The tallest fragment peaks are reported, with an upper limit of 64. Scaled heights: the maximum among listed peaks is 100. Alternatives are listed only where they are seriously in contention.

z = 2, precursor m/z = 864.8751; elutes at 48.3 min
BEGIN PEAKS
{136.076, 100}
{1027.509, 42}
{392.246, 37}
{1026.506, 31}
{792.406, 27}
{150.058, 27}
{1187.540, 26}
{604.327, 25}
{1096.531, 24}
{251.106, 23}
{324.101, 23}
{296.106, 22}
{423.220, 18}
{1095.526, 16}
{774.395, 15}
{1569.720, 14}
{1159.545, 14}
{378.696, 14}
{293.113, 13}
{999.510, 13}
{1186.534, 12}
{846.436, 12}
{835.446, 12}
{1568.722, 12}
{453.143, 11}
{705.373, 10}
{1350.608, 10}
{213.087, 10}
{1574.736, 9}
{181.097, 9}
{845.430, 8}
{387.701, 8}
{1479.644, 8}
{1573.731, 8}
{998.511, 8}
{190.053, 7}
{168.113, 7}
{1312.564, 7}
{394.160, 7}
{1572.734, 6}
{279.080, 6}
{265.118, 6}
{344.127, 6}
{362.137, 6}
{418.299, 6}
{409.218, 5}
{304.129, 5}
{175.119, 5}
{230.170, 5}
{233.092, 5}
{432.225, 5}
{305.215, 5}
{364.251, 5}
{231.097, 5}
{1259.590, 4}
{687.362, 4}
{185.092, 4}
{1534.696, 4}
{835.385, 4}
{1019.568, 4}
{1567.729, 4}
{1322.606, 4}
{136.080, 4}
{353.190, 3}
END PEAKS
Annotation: 150.058 [y1 +M], 251.106 [y2 +T], 392.246 [b1 +(+304.21)-S], 604.327 [b3 +PD], 705.373 [b4 +T], 792.406 [b5 +S], 1026.506 [b7 +AY], 1186.534 [b8 +C(+57.02)], 233.092 [y2-H2O], 362.137 [y3-H2O], 687.362 [b4-H2O], 774.395 [b5-H2O], 845.430 [b6-H2O], 364.251 [a1], 998.511 [a7], 185.092 [internal PD-CO], 213.087 [internal PD], 231.097 [internal ET], 265.118 [internal YE-CO], 293.113 [internal YE], 296.106 [internal YC(+57.02)-CO], 324.101 [internal YC(+57.02)], 394.160 [internal YET], 453.143 [internal C(+57.02)YE], 136.076 [Y immonium], 305.215 [whole tag]
Proposed peptide: (+304.21)-SPDTSAYC(+57.02)YETM
How sure: very high
Mods: a TMTpro tag on the N-terminus and carbamidomethylation on C8 | Molecular formula: C67[13C]7H110N14[15N]2O27S2 | Calculated monoisotopic mass: 1727.7343 Da | Error: +0.8 ppm | Explained intensity: 55% | Cleavages seen: 8 of 11 | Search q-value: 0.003 | Source protein: Microtubule-associated protein 1B (Map1b, P14873) | Protein positions: 2030-2041 | Species: Mus musculus | Measured neutral mass: 1727.736 Da

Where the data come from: Derived from Mus musculus. The proteins were cleaved with trypsin. How were the ions fragmented? By HCD.